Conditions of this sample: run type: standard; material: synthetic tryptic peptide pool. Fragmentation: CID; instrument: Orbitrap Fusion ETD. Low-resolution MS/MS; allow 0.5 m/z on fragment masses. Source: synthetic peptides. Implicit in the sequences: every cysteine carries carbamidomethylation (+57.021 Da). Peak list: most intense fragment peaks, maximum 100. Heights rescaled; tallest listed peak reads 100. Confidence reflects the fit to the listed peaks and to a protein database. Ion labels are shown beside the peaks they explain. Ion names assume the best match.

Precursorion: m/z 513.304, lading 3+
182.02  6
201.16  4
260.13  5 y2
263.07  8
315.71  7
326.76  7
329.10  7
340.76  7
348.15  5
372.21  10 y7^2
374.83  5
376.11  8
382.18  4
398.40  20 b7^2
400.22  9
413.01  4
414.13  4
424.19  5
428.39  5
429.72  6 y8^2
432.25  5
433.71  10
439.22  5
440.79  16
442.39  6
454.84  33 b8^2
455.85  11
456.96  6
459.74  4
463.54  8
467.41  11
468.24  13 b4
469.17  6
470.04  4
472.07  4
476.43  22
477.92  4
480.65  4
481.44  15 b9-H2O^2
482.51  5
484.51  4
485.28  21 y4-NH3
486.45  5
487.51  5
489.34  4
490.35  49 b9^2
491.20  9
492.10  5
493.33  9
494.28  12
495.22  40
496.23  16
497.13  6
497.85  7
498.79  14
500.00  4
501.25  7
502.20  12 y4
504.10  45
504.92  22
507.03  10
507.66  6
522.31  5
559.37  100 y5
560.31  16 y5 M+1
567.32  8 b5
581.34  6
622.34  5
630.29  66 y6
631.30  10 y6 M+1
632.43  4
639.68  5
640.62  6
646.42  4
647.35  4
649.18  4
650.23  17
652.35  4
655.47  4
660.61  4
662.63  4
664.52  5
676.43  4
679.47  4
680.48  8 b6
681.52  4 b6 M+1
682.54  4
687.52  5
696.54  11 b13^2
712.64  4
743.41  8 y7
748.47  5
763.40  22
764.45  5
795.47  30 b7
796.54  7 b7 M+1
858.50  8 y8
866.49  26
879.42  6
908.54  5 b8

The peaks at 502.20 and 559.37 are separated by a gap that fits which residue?
A difference of 57.17 is observed; it matches glycine (G), residue mass 57.02.

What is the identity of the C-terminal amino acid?
K, lysine.

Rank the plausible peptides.
- PKLEVLDLAGNQLK	firm, 99%